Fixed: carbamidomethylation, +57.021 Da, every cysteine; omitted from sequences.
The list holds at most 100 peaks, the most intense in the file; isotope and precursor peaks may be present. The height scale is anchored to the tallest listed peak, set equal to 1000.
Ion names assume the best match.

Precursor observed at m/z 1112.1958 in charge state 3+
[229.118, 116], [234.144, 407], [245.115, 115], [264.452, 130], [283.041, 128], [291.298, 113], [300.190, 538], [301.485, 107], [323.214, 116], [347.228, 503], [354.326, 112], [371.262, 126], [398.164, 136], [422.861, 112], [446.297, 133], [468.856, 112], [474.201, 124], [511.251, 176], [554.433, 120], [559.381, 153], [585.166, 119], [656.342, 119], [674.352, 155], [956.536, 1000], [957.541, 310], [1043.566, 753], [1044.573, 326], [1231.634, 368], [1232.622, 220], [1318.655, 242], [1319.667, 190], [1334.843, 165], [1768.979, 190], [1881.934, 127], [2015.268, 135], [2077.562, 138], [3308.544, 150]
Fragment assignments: int(DI) 229.118 | y2 234.144 | b3 300.190 | y3 347.228 | int(PAND) 398.164 | y4 446.297 | int(PANDL) 511.251 | y5 559.381 | b7-H2O 656.342 | b7 674.352 | y9 956.536 | y9 iso1 957.541 | y10 1043.566 | y10 iso1 1044.573 | y12 1231.634 | y13 1318.655 | y13 iso1 1319.667
Best hit: SVLVSMGMVDAFDIAMSDFSGMSPANDLVLSK
Confidence: 0.90
Also possible: none in contention
Monoisotopic mass: 3333.5641 Da
Mass error: +0.4 ppm
Protein: Serpin B6 (LOC115569725, A0A671Z396)
Location: 331-362
Precursor neutral mass: 3333.566 Da
Order not shown by the fragments: S1-L3, V4-G7, M8-F19, G21-M22, P24-D27, S31-K32

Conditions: The sample under study is from Sparus aurata. Sample conditions: material: liver; trial: overcrowding; time: 54 days. The protein sample was treated with trypsin for digestion. The peptides were measured on Q Exactive.